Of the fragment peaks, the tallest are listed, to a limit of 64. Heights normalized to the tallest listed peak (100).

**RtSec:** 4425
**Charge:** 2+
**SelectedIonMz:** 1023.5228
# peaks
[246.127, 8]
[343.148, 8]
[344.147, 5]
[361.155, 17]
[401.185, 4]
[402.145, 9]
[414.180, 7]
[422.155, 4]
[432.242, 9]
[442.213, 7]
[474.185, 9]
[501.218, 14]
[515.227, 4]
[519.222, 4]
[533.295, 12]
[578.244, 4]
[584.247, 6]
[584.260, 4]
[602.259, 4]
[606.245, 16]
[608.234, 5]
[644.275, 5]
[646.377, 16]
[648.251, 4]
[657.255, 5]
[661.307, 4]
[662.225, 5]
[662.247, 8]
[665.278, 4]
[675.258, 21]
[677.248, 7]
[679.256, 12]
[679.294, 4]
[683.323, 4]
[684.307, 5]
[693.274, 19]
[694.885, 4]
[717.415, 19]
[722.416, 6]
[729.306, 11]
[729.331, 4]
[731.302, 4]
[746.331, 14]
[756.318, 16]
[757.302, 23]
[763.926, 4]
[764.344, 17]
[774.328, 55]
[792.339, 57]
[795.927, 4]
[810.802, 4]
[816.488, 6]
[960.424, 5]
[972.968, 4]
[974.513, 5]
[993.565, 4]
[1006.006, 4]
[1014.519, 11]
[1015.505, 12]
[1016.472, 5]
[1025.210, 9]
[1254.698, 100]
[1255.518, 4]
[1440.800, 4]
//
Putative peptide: C[Carbamidomethyl]ISM[Carbamidomethyl]GSVPAGNVVALTGIDK
Reliability: 0.60
Runners-up: something unlisted, 0.40
Observed mass: 2045.031 Da
Peak assignments:
432.242  y4
533.295  y5
646.377  y6
717.415  y7
816.488  y8
1254.698  y13
1440.800  y15
361.155  b3
606.245  b5
693.274  b6
792.339  b7
960.424  b9
343.148  b3-H2O
675.258  b6-H2O
774.328  b7-H2O
246.127  a2
578.244  a5
665.278  a6
764.344  a7
1014.519  p-H2O++

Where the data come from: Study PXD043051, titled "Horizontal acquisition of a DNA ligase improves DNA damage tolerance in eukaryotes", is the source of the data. The sample analysed here came from Adineta vaga. Sample details: material: whole animal soluble protein extract. Digestion protease: trypsin. Instrument | timsTOF Pro.